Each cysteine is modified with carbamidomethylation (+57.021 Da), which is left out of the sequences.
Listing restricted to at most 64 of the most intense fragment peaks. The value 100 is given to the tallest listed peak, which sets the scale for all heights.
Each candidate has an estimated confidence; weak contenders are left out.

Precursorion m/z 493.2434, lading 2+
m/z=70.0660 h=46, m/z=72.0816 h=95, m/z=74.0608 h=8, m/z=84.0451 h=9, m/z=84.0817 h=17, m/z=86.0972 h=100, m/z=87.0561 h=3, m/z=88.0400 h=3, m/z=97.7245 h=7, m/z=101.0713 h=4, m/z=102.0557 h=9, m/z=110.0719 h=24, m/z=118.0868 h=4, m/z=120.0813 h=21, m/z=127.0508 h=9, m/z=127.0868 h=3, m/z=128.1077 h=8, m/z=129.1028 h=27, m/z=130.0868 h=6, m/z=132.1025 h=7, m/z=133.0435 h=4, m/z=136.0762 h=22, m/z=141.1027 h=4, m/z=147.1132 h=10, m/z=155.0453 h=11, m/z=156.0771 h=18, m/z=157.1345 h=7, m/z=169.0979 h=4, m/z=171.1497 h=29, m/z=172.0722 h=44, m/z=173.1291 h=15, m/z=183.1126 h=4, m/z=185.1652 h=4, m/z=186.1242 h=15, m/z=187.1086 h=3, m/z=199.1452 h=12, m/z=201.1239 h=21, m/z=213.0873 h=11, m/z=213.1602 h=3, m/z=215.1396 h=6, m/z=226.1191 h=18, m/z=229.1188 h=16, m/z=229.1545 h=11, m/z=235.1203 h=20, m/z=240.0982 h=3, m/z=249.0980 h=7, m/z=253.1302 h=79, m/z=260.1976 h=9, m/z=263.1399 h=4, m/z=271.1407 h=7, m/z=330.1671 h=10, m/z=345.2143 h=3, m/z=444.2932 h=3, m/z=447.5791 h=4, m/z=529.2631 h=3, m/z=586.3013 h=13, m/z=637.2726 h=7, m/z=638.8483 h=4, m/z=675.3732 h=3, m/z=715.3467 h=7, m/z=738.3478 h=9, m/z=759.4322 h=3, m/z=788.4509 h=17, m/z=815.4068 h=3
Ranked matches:
#1 GNVEGYIPH - 98%
Calculated mass: 984.4665 Da
Mass error: +5.8 ppm
Explained intensity: 59%
Backbone bonds with an ion: 5 of 8
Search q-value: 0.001
Observed mass: 984.472 Da
Termini: one end was not made by the enzyme
Peak labels:
m/z 86.10: Imm-L/I
m/z 72.08: Imm-V
m/z 253.13: y2
m/z 70.07: Imm-P
m/z 172.07: b2
m/z 110.07: Imm-H
m/z 136.08: Imm-Y
m/z 201.12: internal-VE-CO
m/z 235.12: y2-H2O
m/z 156.08: y1
m/z 229.12: internal-VE
m/z 586.30: y5
m/z 155.05: b2-NH3
m/z 84.05: Imm-E-H2O
m/z 102.06: Imm-E
m/z 715.35: y6
m/z 271.14: b3
m/z 87.06: Imm-N

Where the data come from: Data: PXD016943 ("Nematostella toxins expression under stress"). The biological source of the sample is Nematostella vectensis. Recorded for this sample: material: whole polyps (3 females pooled); strain: North Carolina population; treatment: control (20 °C, normal conditions). Protease for the digest: trypsin. Which instrument and fragmentation? Q Exactive and HCD.